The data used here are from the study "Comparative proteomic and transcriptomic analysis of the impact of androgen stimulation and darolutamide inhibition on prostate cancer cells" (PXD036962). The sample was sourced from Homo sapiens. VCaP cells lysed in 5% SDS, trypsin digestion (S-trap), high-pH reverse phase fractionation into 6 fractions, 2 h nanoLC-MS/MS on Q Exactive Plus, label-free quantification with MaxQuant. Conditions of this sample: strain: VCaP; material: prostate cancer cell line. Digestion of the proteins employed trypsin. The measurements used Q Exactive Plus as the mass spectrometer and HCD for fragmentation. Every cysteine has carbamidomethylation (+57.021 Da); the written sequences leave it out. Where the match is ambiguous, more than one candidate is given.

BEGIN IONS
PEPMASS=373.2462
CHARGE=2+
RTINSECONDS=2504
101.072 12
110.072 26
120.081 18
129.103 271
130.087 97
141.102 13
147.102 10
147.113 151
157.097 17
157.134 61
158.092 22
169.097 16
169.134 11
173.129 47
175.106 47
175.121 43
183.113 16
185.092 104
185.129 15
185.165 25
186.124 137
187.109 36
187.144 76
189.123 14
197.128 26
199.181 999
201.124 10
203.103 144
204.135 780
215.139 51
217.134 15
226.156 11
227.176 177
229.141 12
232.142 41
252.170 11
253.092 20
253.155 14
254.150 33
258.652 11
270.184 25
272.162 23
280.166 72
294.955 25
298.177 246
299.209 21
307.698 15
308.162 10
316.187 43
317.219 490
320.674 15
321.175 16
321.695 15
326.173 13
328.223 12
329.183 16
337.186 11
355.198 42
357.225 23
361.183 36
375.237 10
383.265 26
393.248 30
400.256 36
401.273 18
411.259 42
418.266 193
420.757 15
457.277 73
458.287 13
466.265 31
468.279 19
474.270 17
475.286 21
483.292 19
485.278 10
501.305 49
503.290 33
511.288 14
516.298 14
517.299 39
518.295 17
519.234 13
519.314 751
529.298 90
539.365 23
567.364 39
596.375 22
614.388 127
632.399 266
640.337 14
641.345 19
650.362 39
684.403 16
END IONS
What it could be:
1. LLTTIGK (prob. 75%)
2. ILTTLGK (prob. 25%)
I/L variants: identical fragment masses.
Observed mass: 744.478 Da
Interpreted peaks (top candidate): 129.103 -> y1-H2O, 130.087 -> y1-NH3, 147.113 -> y1, 175.106 -> int(TT-CO), 185.092 -> int(TT-H2O), 186.124 -> y2-H2O, 187.109 -> y2-NH3, 187.144 -> int(LT-CO), 197.128 -> int(LT-H2O), 199.181 -> a2, 201.124 -> y4-NH3++, 203.103 -> int(TT), 204.135 -> y2, 215.139 -> int(LT), 227.176 -> b2, 254.150 -> int(TIG-H2O), 272.162 -> int(TIG), 298.177 -> int(LTT-H2O), 299.209 -> y3-H2O, 307.698 -> y6-H2O++, 316.187 -> int(LTT), 317.219 -> y3, 328.223 -> b3, 400.256 -> y4-H2O, 411.259 -> b4-H2O, 418.266 -> y4, 501.305 -> y5-H2O, 519.314 -> y5, 614.388 -> y6-H2O, 632.399 -> y6